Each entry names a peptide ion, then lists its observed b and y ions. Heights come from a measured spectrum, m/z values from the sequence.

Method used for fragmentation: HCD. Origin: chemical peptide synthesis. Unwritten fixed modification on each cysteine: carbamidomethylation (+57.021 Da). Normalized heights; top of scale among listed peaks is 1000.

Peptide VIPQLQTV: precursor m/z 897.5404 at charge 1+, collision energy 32
Mz 118.086, i 30, ion y_1; Mz 213.160, i 30, ion b_2; Mz 219.134, i 40, ion y_2; Mz 310.213, i 10, ion b_3; Mz 347.193, i 70, ion y_3
Mz 438.271, i 140, ion b_4; Mz 460.277, i 100, ion y_4; Mz 551.355, i 50, ion b_5; Mz 588.335, i 20, ion y_5; Mz 679.414, i 30, ion b_6
Mz 685.388, i 1000, ion y_6; Mz 780.461, i 30, ion b_7; Mz 798.472, i 20, ion y_7

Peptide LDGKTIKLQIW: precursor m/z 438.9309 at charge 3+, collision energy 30
Mz 205.097, i 1000, ion y_1; Mz 229.118, i 280, ion b_2; Mz 318.181, i 140, ion y_2; Mz 414.235, i 80, ion b_4; Mz 435.276, i 60, ion b_8^2
Mz 499.306, i 150, ion b_9^2; Mz 515.282, i 170, ion b_5; Mz 555.848, i 40, ion b_10^2; Mz 601.351, i 140, ion y_10^2; Mz 628.366, i 150, ion b_6
Mz 687.419, i 60, ion y_5; Mz 756.461, i 120, ion b_7; Mz 800.503, i 40, ion y_6; Mz 869.545, i 100, ion b_8; Mz 901.551, i 60, ion y_7
Mz 997.604, i 250, ion b_9

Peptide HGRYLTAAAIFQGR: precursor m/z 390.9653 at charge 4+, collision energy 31
Mz 172.089, i 20, ion b_4^3; Mz 175.119, i 140, ion y_1; Mz 232.140, i 220, ion y_2; Mz 254.137, i 60, ion y_4^2; Mz 314.172, i 20, ion b_5^2
Mz 360.199, i 500, ion y_3; Mz 364.696, i 110, ion b_6^2; Mz 400.214, i 480, ion b_7^2; Mz 401.221, i 50, ion b_11^3; Mz 435.733, i 1000, ion b_8^2
Mz 471.251, i 480, ion b_9^2; Mz 507.267, i 710, ion y_4; Mz 527.793, i 20, ion b_10^2; Mz 620.352, i 30, ion y_5; Mz 627.336, i 10, ion b_5
Mz 728.384, i 20, ion b_6; Mz 799.421, i 120, ion b_7; Mz 870.458, i 190, ion b_8; Mz 941.495, i 210, ion b_9

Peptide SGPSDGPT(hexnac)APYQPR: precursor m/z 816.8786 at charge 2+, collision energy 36
Mz 175.119, i 50, ion y_1; Mz 242.114, i 90, ion b_3; Mz 272.172, i 220, ion y_2; Mz 444.173, i 50, ion b_5; Mz 660.346, i 1000, ion y_5
Mz 731.383, i 180, ion y_6; Mz 1189.585, i 50, ion y_9

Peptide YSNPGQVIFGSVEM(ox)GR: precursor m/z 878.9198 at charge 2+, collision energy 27
Mz 175.119, i 20, ion y_1; Mz 232.140, i 40, ion y_2; Mz 251.103, i 30, ion b_2; Mz 365.146, i 70, ion b_3; Mz 379.176, i 60, ion y_3
Mz 462.198, i 20, ion b_4; Mz 508.218, i 100, ion y_4; Mz 519.220, i 40, ion b_5; Mz 607.287, i 50, ion y_5; Mz 619.814, i 20, ion y_11^2
Mz 647.278, i 100, ion b_6; Mz 694.319, i 90, ion y_6; Mz 696.851, i 1000, ion y_13^2; Mz 746.347, i 170, ion b_7; Mz 751.340, i 410, ion y_7
Mz 753.872, i 190, ion y_14^2; Mz 859.431, i 90, ion b_8; Mz 898.409, i 650, ion y_8; Mz 1006.499, i 40, ion b_9; Mz 1011.493, i 630, ion y_9
Mz 1110.561, i 320, ion y_10; Mz 1238.620, i 90, ion y_11; Mz 1295.641, i 80, ion y_12; Mz 1392.694, i 230, ion y_13

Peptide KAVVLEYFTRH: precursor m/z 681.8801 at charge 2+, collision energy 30
Mz 156.077, i 1000, ion y_1; Mz 200.139, i 170, ion b_2; Mz 299.208, i 370, ion b_3; Mz 312.178, i 60, ion y_2; Mz 398.276, i 460, ion b_4
Mz 413.226, i 100, ion y_3; Mz 483.246, i 80, ion y_7^2; Mz 511.360, i 270, ion b_5; Mz 532.780, i 60, ion y_8^2; Mz 560.294, i 230, ion y_4
Mz 582.314, i 240, ion y_9^2; Mz 604.345, i 250, ion b_10^2; Mz 617.833, i 150, ion y_10^2; Mz 640.403, i 120, ion b_6; Mz 723.357, i 460, ion y_5
Mz 803.466, i 40, ion b_7; Mz 852.400, i 680, ion y_6; Mz 950.535, i 30, ion b_8; Mz 965.484, i 900, ion y_7; Mz 1064.552, i 640, ion y_8
Mz 1163.621, i 300, ion y_9; Mz 1234.658, i 270, ion y_10

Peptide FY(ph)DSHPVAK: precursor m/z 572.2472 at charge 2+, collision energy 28
Mz 147.113, i 300, ion y_1; Mz 218.150, i 560, ion y_2; Mz 317.218, i 70, ion y_3; Mz 365.615, i 20, ion b_5^2; Mz 391.105, i 420, ion b_2
Mz 414.142, i 60, ion b_6^2; Mz 414.271, i 1000, ion y_4; Mz 463.676, i 180, ion b_7^2; Mz 498.713, i 330, ion y_8^2; Mz 499.194, i 170, ion b_8^2
Mz 506.132, i 260, ion b_3; Mz 551.330, i 100, ion y_5; Mz 593.164, i 100, ion b_4; Mz 638.362, i 200, ion y_6; Mz 730.223, i 600, ion b_5
Mz 753.389, i 640, ion y_7; Mz 827.276, i 50, ion b_6; Mz 926.344, i 270, ion b_7; Mz 996.419, i 350, ion y_8; Mz 997.382, i 360, ion b_8

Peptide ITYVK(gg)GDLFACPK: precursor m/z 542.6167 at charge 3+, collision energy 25
Mz 147.113, i 10, ion y_1; Mz 215.139, i 410, ion b_2; Mz 244.166, i 160, ion y_2; Mz 311.655, i 90, ion y_5^2; Mz 368.197, i 40, ion y_6^2
Mz 378.202, i 50, ion b_3; Mz 404.196, i 110, ion y_3; Mz 446.232, i 40, ion b_7^2; Mz 475.233, i 380, ion y_4; Mz 477.271, i 40, ion b_4
Mz 502.774, i 20, ion b_8^2; Mz 575.290, i 540, ion y_9^2; Mz 622.302, i 550, ion y_5; Mz 624.824, i 410, ion y_10^2; Mz 706.356, i 1000, ion y_11^2
Mz 719.409, i 30, ion b_5; Mz 735.386, i 140, ion y_6; Mz 756.879, i 550, ion y_12^2; Mz 776.430, i 10, ion b_6; Mz 850.413, i 50, ion y_7
Mz 891.457, i 100, ion b_7; Mz 907.434, i 340, ion y_8; Mz 1004.541, i 30, ion b_8; Mz 1149.572, i 120, ion y_9; Mz 1248.641, i 20, ion y_10

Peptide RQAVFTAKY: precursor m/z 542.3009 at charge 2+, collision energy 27
Mz 182.081, i 80, ion y_1; Mz 301.674, i 10, ion b_5^2; Mz 310.176, i 390, ion y_2; Mz 352.198, i 50, ion b_6^2; Mz 356.204, i 20, ion b_3
Mz 381.213, i 70, ion y_3; Mz 451.764, i 60, ion b_8^2; Mz 455.272, i 140, ion b_4; Mz 482.261, i 30, ion y_4; Mz 602.341, i 180, ion b_5
Mz 629.329, i 20, ion y_5; Mz 703.389, i 290, ion b_6; Mz 774.426, i 1000, ion b_7; Mz 902.521, i 60, ion b_8

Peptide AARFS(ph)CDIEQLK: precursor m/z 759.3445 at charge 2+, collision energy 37
Mz 143.081, i 70, ion b_2; Mz 147.113, i 1000, ion y_1; Mz 260.197, i 780, ion y_2; Mz 299.183, i 500, ion b_3; Mz 388.255, i 150, ion y_3
Mz 444.657, i 160, ion b_7^2; Mz 446.251, i 170, ion b_4; Mz 517.298, i 210, ion y_4; Mz 630.382, i 150, ion y_5; Mz 888.307, i 790, ion b_7
Mz 1001.391, i 310, ion b_8; Mz 1130.434, i 400, ion b_9; Mz 1258.492, i 130, ion b_10

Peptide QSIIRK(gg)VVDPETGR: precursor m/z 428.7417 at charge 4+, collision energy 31
Mz 167.098, i 20, ion y_3^2; Mz 175.119, i 140, ion y_1; Mz 216.098, i 30, ion b_2; Mz 232.140, i 150, ion y_2; Mz 280.145, i 470, ion y_5^2
Mz 329.182, i 20, ion b_3; Mz 333.188, i 1000, ion y_3; Mz 372.200, i 10, ion y_9^3; Mz 462.231, i 300, ion y_4; Mz 559.283, i 520, ion y_5
Mz 577.338, i 20, ion b_9^2; Mz 598.367, i 70, ion b_5; Mz 635.847, i 10, ion y_10^2; Mz 674.310, i 60, ion y_6; Mz 692.389, i 20, ion y_11^2
Mz 773.379, i 30, ion y_7; Mz 939.573, i 30, ion b_7

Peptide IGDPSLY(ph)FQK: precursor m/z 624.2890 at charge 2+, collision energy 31
Mz 147.113, i 60, ion y_1; Mz 171.113, i 100, ion b_2; Mz 275.171, i 30, ion y_2; Mz 286.140, i 240, ion b_3; Mz 383.193, i 10, ion b_4
Mz 422.240, i 80, ion y_3; Mz 433.196, i 20, ion y_6^2; Mz 470.225, i 20, ion b_5; Mz 481.723, i 1000, ion y_7^2; Mz 539.236, i 60, ion y_8^2
Mz 583.309, i 20, ion b_6; Mz 665.269, i 200, ion y_4; Mz 778.354, i 160, ion y_5; Mz 826.338, i 20, ion b_7; Mz 865.386, i 290, ion y_6
Mz 962.438, i 630, ion y_7; Mz 1077.465, i 60, ion y_8; Mz 1134.487, i 270, ion y_9